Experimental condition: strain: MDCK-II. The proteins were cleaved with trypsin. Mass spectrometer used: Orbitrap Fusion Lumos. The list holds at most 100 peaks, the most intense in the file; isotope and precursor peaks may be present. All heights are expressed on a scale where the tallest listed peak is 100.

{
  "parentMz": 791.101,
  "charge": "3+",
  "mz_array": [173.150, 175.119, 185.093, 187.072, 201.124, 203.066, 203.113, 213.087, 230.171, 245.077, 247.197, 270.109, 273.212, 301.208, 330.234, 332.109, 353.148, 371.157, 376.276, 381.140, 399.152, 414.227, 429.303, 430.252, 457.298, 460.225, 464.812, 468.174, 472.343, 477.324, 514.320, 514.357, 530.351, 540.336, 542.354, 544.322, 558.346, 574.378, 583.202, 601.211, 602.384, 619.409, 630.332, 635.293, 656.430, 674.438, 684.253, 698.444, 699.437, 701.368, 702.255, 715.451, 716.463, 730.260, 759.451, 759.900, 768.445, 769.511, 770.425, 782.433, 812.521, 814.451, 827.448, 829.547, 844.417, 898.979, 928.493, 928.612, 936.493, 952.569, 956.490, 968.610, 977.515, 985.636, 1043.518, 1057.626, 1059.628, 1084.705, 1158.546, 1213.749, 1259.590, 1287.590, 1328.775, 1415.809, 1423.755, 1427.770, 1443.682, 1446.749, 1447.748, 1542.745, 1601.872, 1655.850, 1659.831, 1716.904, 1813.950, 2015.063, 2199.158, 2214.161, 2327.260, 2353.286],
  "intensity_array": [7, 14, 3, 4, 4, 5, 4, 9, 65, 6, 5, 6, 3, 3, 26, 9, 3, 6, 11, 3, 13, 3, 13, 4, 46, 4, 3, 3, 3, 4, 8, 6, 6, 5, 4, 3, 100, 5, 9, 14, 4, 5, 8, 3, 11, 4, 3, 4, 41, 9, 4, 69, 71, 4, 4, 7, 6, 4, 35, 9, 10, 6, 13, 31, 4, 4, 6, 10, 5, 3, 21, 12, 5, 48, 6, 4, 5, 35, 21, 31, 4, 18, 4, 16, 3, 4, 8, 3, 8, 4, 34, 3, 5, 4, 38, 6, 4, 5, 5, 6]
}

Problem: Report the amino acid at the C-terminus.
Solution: R = arginine.

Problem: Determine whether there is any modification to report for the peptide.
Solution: Yes, the peptide bears a TMT 6/10/11-plex tag on the N-terminus and a TMT 6/10/11-plex tag on K17.

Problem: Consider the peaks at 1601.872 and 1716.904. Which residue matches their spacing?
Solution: Between the peaks lies a gap of 115.032, matching aspartate (D), for which the residue mass is 115.027.

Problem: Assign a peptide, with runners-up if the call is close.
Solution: {"[+229.1629]-QVTPDGESDEVGVIPSK[+229.1629]R": "confident"}

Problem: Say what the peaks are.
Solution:
y1: 175.119
int PS: 185.093
int GE: 187.072
int VT: 201.124
int SD: 203.066
int PD: 213.087
whole tag: 230.171
int DE: 245.077
int PDG: 270.109
a1: 330.234
int ESD: 332.109
int TPDG: 371.157
int PDGE: 399.152
a2: 429.303
b2: 457.298
y6++: 464.812
a3: 530.351
b3-H2O: 540.336
int PSK[+229.1629]: 542.354
b3: 558.346
int PDGESD: 601.211
y3-NH3: 602.384
y3: 619.409
y4-NH3: 699.437
y4: 716.463
b5: 770.425
y5-NH3: 812.521
b6: 827.448
y5: 829.547
a7: 928.493
y6: 928.612
b7: 956.490
y7-NH3: 968.610
y7: 985.636
b8: 1043.518
y8: 1084.705
b9: 1158.546
y9: 1213.749
a10: 1259.590
b10: 1287.590
y10: 1328.775
y11: 1415.809
b12: 1443.682
b13: 1542.745
y13: 1601.872
y14: 1716.904
y15: 1813.950

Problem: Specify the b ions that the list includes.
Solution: b2, b3, b5, b6, b7, b8, b9, b10, b12 and b13.

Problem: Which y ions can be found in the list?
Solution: y1, y3, y4, y5, y6, y7, y8, y9, y10, y11, y13, y14 and y15.

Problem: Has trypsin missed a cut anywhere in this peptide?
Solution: 1; cleavage was missed after K17.